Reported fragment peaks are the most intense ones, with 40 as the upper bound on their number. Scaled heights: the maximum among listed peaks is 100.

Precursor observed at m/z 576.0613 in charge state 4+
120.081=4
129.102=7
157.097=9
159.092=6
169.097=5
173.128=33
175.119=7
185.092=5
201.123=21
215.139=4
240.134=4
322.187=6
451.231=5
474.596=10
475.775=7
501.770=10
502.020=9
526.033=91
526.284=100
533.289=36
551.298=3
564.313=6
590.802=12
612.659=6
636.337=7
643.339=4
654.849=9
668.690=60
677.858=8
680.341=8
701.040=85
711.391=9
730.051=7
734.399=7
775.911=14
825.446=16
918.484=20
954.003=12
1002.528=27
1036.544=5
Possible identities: {"ISPPAWVELKDDRIETYIR": "99%"}
Modified residues: none | Monoisotopic mass: 2300.2165 Da | Precursor mass error: -0.2 ppm | Backbone bonds with an ion: 13 of 18 | Protein: Piwi-like protein 2 (Piwil2, Q8CDG1) | Protein's organism: Mus musculus | Order not shown by the fragments: R13-I18
Interpreted peaks: 526.284 y17(4+) 13C; 526.033 y17(4+); 701.040 y17(3+); 668.690 y16(3+); 533.289 y8(2+); 173.128 a2; 1002.528 y16(2+); 201.123 b2; 918.484 y14(2+); 825.446 y13(2+); 775.911 y12(2+); 590.802 y9(2+); 954.003 y15(2+); 501.770 y16(4+); 474.596 y11(3+); 157.097 int. SP-CO; 711.391 y11(2+); 654.849 y10(2+); 502.020 y16(4+) 13C; 680.341 int. PPAWVE; 175.119 y1; 730.051 y18(3+); 636.337 y15(3+); 475.775 y7(2+); 612.659 y14(3+); 159.092 immonium W; 185.092 int. SP; 169.097 int. PA; 551.298 int. PPAWV

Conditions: Sample organism: Mus musculus. enzyme=trypsin. Measured on LTQ Orbitrap Elite (HCD).